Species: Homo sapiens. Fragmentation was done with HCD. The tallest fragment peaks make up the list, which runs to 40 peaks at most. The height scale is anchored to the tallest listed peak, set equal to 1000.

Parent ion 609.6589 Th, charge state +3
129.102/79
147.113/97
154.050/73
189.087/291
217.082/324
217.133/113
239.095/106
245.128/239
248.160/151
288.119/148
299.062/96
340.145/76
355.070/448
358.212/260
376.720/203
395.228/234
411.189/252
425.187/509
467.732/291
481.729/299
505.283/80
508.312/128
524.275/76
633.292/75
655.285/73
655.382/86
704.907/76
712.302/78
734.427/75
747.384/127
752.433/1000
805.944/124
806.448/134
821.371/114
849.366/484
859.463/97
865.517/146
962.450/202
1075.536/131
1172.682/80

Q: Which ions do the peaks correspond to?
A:
ion	m/z
y1 +K	147.113
y2 +T	248.160
y3 +F	395.228
y4 +I	508.312
y5 +F	655.382
y6 +P	752.433
y6^2+	376.720
y7 +I	865.517
y10 +GHL	1172.682
y12^2+ +HV	704.907
y14^2+ +AM	805.944
b2 +SE	217.082
b3 +A	288.119
b6 +MHV	655.285
b7 +G	712.302
b8 +H	849.366
b8^2+	425.187
b9 +L	962.450
b9^2+	481.729
b10 +I	1075.536
y1-18	129.102
y6-18	734.427
a2	189.087
a8	821.371
int(PF-28)	217.133
int(PF)	245.128
int(AMH)	340.145
int(IPF)	358.212
int(PFIF)	505.283
y14^2+ isotope	806.448

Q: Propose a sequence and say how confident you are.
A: SEAMHVGHLIPFIFTK
Chance of being right: 0.99

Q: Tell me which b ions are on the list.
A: b2, b3, b6, b7, b8, b9 and b10.

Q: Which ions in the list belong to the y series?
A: y1, y2, y3, y4, y5, y6, y7, y10, y12 and y14.